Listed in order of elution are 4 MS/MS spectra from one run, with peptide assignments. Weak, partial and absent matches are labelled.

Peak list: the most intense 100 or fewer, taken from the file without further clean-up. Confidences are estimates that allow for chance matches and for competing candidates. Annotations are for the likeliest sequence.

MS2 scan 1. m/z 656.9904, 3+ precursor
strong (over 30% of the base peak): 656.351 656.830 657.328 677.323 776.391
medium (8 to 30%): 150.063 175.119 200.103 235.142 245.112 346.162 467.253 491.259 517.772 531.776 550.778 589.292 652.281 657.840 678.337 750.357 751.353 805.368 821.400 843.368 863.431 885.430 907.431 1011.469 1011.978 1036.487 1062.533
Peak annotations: y4 491.259, y6 +GE 677.323, y7 +V 776.391, y8 +M 907.431, y9 +E 1036.487, y15^2 885.430, b2 +AQ 200.103, b8^2 467.253, b9 +E 1062.533, b9^2 531.776
Best match: AQLQQHNLEMVGESTRQ (90%)
Bonds covered: 6 of 16
Order taken from the database: A1-Q2, L3-L8, G12-E13, S14-Q17

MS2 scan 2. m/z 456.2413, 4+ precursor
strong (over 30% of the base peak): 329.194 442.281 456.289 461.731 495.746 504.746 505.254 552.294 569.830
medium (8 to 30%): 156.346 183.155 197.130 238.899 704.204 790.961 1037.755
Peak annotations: y3 +GPR 329.194, y4 +I 442.281, b9^2 504.746, b9-H2O^2 495.746, b10-H2O^2 552.294
Best match: SLHDFALHSLMQIGPR (60%)

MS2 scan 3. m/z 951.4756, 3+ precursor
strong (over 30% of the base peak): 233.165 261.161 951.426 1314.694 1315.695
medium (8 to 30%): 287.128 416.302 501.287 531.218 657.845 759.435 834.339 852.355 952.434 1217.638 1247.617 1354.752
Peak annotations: y3 +RIK 416.302, y6 +DLD 759.435, y8^2 +EI 501.287, y10 +SE 1217.638, y11 +P 1314.694, y11^2 657.845, b2 +FL 261.161, a2 233.165, y11 isotope 1315.695
Best match: FLVENM[Oxidation]LANQQSFPSEEIDLDRIK (90%)
Bonds covered: 6 of 23
Order taken from the database: F1-L2, V3-F13, S15-E16, E17-I18, D19-D21, R22-K24

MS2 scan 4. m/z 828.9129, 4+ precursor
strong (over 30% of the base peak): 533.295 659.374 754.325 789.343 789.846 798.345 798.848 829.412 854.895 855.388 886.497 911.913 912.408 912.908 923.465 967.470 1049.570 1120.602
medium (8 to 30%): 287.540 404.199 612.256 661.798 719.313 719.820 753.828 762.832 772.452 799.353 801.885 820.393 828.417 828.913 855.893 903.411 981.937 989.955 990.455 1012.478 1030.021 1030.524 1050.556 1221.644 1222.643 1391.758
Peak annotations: y6 659.374, y7 +I 772.452, y8 +N 886.497, y9 +Y 1049.570, y10 +A 1120.602, y11 +T 1221.644, y13 +GL 1391.758, b12^2 612.256, b13^2 +V 661.798, b14^2 +D 719.313, b15^2 +S 762.832, b16^2 +A 798.345, b17^2 +I 854.895, b18^2 +N 911.913, b20^2 +VG 989.955, b15-H2O^2 753.828, b15-NH3^2 754.325, b16-H2O^2 789.343, b18-NH3^2 903.411, parent^4 828.913, b14^2 isotope 719.820, b16-H2O^2 isotope 789.846, b16^2 isotope 798.848, b16^2 2nd isotope 799.353, b18^2 isotope 912.408, b18^2 2nd isotope 912.908, b20^2 isotope 990.455, y11 isotope 1222.643
Best match: YGHNAGEATHNAVDSAINVGLTAYNIDNIGIK (90%)
Bonds covered: 15 of 31
Order taken from the database: Y1-A12, D27-K32

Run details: The biological source of the sample is Mus musculus. Digest: trypsin. Run on Orbitrap Exploris 480, fragmented with HCD.